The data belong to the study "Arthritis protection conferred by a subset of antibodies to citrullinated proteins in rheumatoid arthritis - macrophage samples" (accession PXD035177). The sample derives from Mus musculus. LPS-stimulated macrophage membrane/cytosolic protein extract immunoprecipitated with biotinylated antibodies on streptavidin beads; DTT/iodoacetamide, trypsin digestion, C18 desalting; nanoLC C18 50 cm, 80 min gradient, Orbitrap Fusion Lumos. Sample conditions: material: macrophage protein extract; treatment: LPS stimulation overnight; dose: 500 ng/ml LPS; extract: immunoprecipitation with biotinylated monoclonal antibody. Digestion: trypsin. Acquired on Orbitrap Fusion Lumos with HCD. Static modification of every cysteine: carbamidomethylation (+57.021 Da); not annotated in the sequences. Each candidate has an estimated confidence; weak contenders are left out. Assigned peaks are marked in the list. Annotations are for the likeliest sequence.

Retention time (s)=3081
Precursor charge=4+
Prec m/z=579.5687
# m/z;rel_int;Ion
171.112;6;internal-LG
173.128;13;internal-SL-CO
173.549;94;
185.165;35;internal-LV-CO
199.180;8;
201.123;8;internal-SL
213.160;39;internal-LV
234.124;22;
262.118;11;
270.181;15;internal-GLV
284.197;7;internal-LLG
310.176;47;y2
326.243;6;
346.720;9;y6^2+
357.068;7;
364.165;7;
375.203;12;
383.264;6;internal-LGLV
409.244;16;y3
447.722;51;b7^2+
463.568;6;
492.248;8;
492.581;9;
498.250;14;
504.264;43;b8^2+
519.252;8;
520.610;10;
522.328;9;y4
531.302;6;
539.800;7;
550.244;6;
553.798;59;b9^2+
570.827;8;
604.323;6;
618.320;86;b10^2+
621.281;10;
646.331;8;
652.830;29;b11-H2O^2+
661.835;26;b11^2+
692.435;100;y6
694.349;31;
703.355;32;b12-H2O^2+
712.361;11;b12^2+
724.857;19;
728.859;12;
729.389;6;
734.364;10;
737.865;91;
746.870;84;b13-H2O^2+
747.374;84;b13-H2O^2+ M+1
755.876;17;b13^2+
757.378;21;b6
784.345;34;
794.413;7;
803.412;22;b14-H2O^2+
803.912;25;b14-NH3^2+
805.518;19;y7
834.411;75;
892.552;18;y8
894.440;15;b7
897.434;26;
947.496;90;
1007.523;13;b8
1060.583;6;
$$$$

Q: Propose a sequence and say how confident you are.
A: RVCQNVHLVESTSLLGLVYK [0.99]

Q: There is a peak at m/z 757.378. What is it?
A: The peak at m/z 757.378 belongs to b6, i.e. the first 6 residues (RVCQNV), charge 1+.

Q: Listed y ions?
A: y2, y3, y4, y6, y7 and y8.

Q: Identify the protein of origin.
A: Antiviral innate immune response effector IFIT1 (Ifit1, Q64282), residues 418 to 437.